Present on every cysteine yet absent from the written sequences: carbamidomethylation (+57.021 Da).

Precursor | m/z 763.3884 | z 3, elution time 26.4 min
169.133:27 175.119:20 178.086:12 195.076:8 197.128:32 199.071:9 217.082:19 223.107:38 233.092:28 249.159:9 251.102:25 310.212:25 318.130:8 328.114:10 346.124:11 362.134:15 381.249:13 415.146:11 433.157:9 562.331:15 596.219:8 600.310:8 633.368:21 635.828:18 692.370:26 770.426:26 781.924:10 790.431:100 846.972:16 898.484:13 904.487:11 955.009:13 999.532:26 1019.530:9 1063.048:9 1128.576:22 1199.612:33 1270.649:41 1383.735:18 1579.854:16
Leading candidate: YSETDLPVLAAETQHATASKR (prob. 99%)
PTMs: none | Molecular formula: C98H158N28O35 | Matched intensity: 95% | Source protein: Tail-specific protease (prc, B6ELC6) | Position in protein: 32-52 | Protein's organism: Aliivibrio salmonicida
Peak identities:
169.133 27 internal PV-CO
175.119 20 y1
178.086 12 ?
195.076 8 ?
197.128 32 internal PV
199.071 9 internal SE-H2O
217.082 19 internal SE
223.107 38 a2
233.092 28 b2-H2O
249.159 9 ?
251.102 25 b2
310.212 25 internal LPV
318.130 8 internal SET
328.114 10 internal ETD-H2O
346.124 11 internal ETD
362.134 15 b3-H2O
381.249 13 internal PVLA
415.146 11 ?
433.157 9 internal SETD
562.331 15 y5
596.219 8 b5
600.310 8 y11 2+
633.368 21 y6
635.828 18 y12 2+
692.370 26 y13 2+
770.426 26 y7
781.924 10 y15-NH3 2+
790.431 100 y15 2+
846.972 16 y16 2+
898.484 13 y8
904.487 11 y17 2+
955.009 13 y18 2+
999.532 26 y9
1019.530 9 y19 2+
1063.048 9 y20 2+
1128.576 22 y10
1199.612 33 y11
1270.649 41 y12
1383.735 18 y13
1579.854 16 y15

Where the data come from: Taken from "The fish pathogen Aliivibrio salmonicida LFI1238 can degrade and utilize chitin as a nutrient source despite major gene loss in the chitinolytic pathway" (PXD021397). Material from Aliivibrio salmonicida LFI1238 was analysed. Experimental condition: strain: LFI1238; medium: minimal medium with 1% beta-chitin as sole carbon source; time: mid-exponential phase. Peptides were generated by digestion with trypsin. The measurements used Q Exactive as the mass spectrometer and HCD for fragmentation.